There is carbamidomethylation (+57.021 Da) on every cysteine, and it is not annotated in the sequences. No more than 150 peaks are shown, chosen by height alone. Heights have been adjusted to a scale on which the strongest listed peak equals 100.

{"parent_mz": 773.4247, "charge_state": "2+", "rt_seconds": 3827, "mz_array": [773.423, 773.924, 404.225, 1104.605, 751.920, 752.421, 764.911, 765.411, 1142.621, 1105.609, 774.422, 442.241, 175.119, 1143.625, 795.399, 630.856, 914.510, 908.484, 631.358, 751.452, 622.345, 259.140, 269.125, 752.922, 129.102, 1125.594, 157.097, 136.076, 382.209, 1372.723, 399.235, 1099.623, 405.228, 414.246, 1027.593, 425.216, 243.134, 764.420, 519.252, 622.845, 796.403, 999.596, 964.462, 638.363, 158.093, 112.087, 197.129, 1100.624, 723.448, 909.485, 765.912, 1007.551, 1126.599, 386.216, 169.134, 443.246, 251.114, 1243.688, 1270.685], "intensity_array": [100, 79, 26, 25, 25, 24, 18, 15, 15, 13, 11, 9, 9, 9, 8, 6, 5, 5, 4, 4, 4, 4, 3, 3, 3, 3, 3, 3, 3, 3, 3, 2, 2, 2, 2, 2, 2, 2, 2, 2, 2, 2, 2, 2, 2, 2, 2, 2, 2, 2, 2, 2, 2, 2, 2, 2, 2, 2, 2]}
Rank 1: (+43.01)-LERPVIYIDQTR (confidence 99%)
Mods: carbamylation on the N-terminus
Molecular formula: C68H112N20O21
Theoretical neutral mass: 1544.8311 Da
Bond coverage: 11 of 11
Protein's organism: Homo sapiens
Stretches of unproven order: none
Ion assignments: prec^2 773.423 | prec^2 isotope 773.924 | y3 404.225 | y9 1104.605 | prec-17^2 764.911 | prec-17^2 isotope 765.411 | b9 1142.621 | y9 isotope 1105.609 | prec^2 2nd isotope 774.422 | b3 442.241 | y1 175.119 | b9 isotope 1143.625 | y6 795.399 | y10^2 630.856 | b7 914.510 | y7 908.484 | y10^2 isotope 631.358 | b6 751.452 | y10-17^2 622.345 | y2-17 259.140 | a1 129.102 | b9-17 1125.594 | b1 157.097 | Y immonium 136.076 | y11-17 1372.723 | y3 isotope 405.228 | a3 414.246 | b8 1027.593 | b3-17 425.216 | prec-18^2 764.420 | y4 519.252 | y10-17^2 isotope 622.845 | y6 isotope 796.403 | a8 999.596 | b5 638.363 | y1-17 158.093 | R-17 immonium 112.087 | internal-PV 197.129 | a6 723.448 | y7 isotope 909.485 | prec-17^2 2nd isotope 765.912 | y8 1007.551 | b9-17 isotope 1126.599 | y3-18 386.216 | internal-PV-28 169.134 | b3 isotope 443.246 | y10-17 1243.688 | b10 1270.685

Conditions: The origin of the sample is Homo sapiens. Proteolysis was carried out with trypsin. The spectra were recorded with HCD fragmentation.